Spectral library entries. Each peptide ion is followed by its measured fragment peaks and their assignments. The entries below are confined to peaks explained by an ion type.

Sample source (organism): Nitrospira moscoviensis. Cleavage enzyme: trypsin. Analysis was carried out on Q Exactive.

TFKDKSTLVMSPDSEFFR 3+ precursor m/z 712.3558
(158.09,8) "y_1-NH3+"
(175.12,42) "y_1+"
(221.13,100) "a_2+"
(249.12,19) "b_2+"
(322.19,5) "y_2+"
(440.20,8) "y_7-H2O++"
(449.21,26) "y_7++"
(469.26,19) "y_3+"
(492.25,10) "b_4+"
(598.30,6) "y_4+"
(667.32,6) "y_5-H2O+"
(685.33,75) "y_5+"
(800.36,41) "y_6+"
(897.41,89) "y_7+"
(903.49,7) "b_8-H2O+"
(921.50,10) "b_8+"
(984.44,61) "y_8+"
(1115.48,46) "y_9+"
(1214.55,12) "y_10+"
Posterior probability: 0.99

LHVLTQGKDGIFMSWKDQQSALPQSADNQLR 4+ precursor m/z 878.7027
(244.09,3) "DQ internal"
(244.13,2) "KD internal"
(251.15,54) "b_2+"
(288.20,2) "y_2+"
(313.15,4) "PQS internal"
(332.21,2) "b_3-H2O+"
(350.22,39) "b_3+"
(416.26,2) "y_3+"
(457.23,5) "y_8-H2O++"
(463.30,7) "b_4+"
(499.22,3) "PQSAD internal"
(505.76,2) "y_9-H2O++"
(506.25,7) "y_9-NH3++"
(514.76,32) "y_9++"
(530.31,20) "y_4+"
(546.34,4) "b_5-H2O+"
(564.35,4) "b_5+"
(571.30,2) "y_10++"
(645.33,9) "y_5+"
(655.36,2) "b_12++"
(674.40,3) "b_6-H2O+"
(692.41,6) "b_6+"
(716.37,11) "y_6+"
(720.89,2) "b_13++"
(749.43,2) "b_7+"
(755.40,2) "b_14-H2O++"
(785.39,3) "y_7-H2O+"
(786.38,2) "y_7-NH3+"
(803.40,42) "y_7+"
(913.45,4) "y_8-H2O+"
(914.43,9) "y_8-NH3+"
(931.46,16) "y_8+"
(992.55,2) "b_9+"
(1010.51,4) "y_9-H2O+"
(1011.48,6) "y_9-NH3+"
(1028.51,100) "y_9+"
(1049.57,2) "b_10+"
(1141.60,7) "y_10+"
(1162.66,5) "b_11+"
(1177.60,2) "b_21-NH3++"
(1186.10,3) "b_21++"
(1242.64,2) "b_22++"
(1299.68,3) "y_12+"
(1309.73,3) "b_12+"
(1440.77,3) "b_13+"
(1713.87,2) "b_15+"
Posterior probability: 0.99